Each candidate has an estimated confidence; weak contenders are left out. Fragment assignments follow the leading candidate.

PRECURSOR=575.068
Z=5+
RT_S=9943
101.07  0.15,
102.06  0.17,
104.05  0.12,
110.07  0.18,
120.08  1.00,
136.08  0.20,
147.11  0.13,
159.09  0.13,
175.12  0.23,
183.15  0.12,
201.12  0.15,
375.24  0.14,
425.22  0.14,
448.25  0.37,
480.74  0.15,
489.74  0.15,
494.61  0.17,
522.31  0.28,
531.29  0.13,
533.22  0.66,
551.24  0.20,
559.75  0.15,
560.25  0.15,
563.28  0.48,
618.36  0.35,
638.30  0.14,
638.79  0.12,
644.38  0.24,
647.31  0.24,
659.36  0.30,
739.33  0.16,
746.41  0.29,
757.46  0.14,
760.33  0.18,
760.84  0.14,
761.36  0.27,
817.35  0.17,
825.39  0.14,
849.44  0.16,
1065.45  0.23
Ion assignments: y1 = 175.12, y3 = 375.24, y4 = 522.31, y5 = 659.36, y6 = 849.44, y6^2+ = 425.22, y7^2+ = 489.74, y8^2+ = 563.28, b9 = 1065.45, b9^2+ = 533.22, b11^2+ = 638.30, b13^2+ = 760.33, b14^2+ = 817.35, y7-H2O^2+ = 480.74, int. TV = 201.12, imm Q = 101.07, imm E = 102.06, imm H = 110.07, imm F = 120.08, imm Y = 136.08, imm W = 159.09
Leading candidate: DPTDHYHAQPLEDNLFEW[+3.9949]HFTVR - high, 90%
Modified residues: oxidation to kynurenine on W18 | Calculated monoisotopic mass: 2870.3049 Da | Explained intensity: 60% | Bonds covered: 11 of 22 | Observed mass: 2870.304 Da | Order not fixed by the main ion series: D1-Q9, P10-L11, E12-D13, T21-V22

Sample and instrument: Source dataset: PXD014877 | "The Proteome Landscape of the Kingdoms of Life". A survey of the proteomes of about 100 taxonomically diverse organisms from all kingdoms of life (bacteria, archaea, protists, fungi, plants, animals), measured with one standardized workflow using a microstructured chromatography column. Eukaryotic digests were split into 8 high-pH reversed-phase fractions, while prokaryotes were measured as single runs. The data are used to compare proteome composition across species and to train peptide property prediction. Digested with trypsin. Acquisition: HCD on Q Exactive.